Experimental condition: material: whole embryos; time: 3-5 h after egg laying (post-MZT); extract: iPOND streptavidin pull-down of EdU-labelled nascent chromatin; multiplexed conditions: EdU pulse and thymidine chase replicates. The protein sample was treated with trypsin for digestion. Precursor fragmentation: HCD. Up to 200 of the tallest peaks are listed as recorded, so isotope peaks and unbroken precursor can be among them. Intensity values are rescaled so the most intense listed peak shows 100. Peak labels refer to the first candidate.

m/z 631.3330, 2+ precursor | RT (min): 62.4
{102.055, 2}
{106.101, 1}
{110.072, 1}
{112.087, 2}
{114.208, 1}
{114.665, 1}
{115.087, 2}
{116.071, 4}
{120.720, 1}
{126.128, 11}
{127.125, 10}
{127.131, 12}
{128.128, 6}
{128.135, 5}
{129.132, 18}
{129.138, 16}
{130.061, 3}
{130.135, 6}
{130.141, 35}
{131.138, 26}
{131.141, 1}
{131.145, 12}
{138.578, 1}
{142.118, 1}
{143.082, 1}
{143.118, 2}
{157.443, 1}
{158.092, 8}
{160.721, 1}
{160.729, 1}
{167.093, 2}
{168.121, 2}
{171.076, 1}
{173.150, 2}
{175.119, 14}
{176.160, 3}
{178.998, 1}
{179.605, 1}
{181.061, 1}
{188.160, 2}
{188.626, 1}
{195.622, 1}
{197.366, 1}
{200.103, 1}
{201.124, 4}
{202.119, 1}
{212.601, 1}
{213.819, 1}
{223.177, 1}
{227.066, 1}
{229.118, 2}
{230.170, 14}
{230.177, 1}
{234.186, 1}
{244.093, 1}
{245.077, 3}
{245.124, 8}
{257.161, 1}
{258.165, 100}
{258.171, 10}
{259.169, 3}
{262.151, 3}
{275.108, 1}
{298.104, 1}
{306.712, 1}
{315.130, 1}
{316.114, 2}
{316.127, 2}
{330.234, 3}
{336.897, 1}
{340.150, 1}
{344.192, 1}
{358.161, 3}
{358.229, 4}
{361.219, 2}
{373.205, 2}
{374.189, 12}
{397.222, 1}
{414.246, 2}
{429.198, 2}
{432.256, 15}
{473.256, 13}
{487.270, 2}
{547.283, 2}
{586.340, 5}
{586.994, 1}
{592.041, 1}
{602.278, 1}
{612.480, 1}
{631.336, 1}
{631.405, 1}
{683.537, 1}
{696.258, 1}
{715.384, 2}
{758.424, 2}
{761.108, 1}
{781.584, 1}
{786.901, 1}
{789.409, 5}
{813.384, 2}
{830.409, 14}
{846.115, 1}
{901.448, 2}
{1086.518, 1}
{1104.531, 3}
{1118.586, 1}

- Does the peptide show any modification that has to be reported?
  Yes, it bears a TMT 6/10/11-plex tag on the N-terminus.

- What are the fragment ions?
  175.119 (y1), 262.151 (y2), 361.219 (y3), 432.256 (y4), 547.283 (y5), 789.409 (y7), 358.229 (b1), 473.256 (b2), 586.340 (b3), 715.384 (b4), 830.409 (b5), 901.448 (b6), 158.092 (y1-NH3), 245.124 (y2-NH3), 344.192 (y3-NH3), 414.246 (y4-H2O), 813.384 (b5-NH3), 330.234 (a1), 631.336 (precursor++), 298.104 (internal EDA-H2O), 316.114 (internal EDA), 340.150 (internal DIE-H2O), 358.161 (internal DIE), 429.198 (internal IEDA), 102.055 (imm E), 112.087 (imm R-NH3), 230.170 (tag ion), 126.128 (reporter), 127.125 (reporter), 127.131 (reporter), 128.128 (reporter), 128.135 (reporter), 129.132 (reporter), 129.138 (reporter), 130.135 (reporter), 130.141 (reporter), 131.138 (reporter), 131.141 (reporter), 131.145 (reporter)

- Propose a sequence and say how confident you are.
    (tmt)-QDIEDAVSR 99%

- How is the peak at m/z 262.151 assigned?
  At m/z 262.151: y2, corresponding to the last 2 residues (SR), charge 1+.

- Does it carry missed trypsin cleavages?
  No, none.